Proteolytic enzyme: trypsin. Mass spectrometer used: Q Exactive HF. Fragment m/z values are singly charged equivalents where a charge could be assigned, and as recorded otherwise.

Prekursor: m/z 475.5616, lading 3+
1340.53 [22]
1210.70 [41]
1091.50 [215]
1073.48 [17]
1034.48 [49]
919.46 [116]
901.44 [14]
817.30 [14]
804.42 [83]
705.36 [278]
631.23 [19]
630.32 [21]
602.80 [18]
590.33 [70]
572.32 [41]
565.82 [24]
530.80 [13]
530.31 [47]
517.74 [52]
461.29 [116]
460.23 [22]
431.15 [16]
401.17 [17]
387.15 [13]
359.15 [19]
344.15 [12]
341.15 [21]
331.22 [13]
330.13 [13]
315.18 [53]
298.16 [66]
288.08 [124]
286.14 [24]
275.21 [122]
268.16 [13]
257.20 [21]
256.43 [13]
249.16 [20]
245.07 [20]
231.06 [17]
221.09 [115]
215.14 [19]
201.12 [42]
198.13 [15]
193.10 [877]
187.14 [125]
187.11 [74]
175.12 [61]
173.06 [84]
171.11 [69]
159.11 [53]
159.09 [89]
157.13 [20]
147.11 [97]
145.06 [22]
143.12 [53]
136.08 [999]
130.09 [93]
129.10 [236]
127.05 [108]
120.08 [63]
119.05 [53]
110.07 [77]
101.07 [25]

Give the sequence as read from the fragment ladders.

Given a precursor m/z of 475.5616 and a charge of 3+, the neutral mass equals 1423.663 Da.

In the y series, reading runs from the C-terminus and begins at water plus a proton (19.018):
y1 147.11: +128.09 = K
y2 275.21: +128.10 = K
y3 461.29: +186.08 = W
y4 590.33: +129.04 = E
y5 705.36: +115.03 = D
y6 804.42: +99.06 = V
y7 919.46: +115.04 = D
y8 1034.48: +115.02 = D
y9 1091.50: +57.02 = G
MH+ minus the last y ion: 333.17 = a gap of unknown composition

These steps get as far as <333.17>GDDVDEWKK, leaving the gaps open.

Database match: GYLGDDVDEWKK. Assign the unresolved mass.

- GYL: calculated 333.169, observed 333.17
Its calculated mass is 1423.662 Da, and the precursor gives 1423.663.

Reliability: 99%
Ion assignments:
129.10 y1-H2O
130.09 y1-NH3
136.08 imm(Y)
143.12 int LG-CO
145.06 int GD-CO
147.11 y1
159.09 imm(W)
171.11 int LG
173.06 int GD
193.10 a2
221.09 b2
231.06 int DD
245.07 int DE
257.20 y2-H2O
275.21 y2
286.14 int LGD
288.08 int GDD
315.18 int WK
330.13 int DDV
344.15 int VDE
387.15 int GDDV
401.17 int LGDD
431.15 int DEW
460.23 y7++
461.29 y3
517.74 y8++
572.32 y4-H2O
590.33 y4
602.80 y10++
705.36 y5
804.42 y6
901.44 y7-H2O
919.46 y7
1034.48 y8
1073.48 y9-H2O
1091.50 y9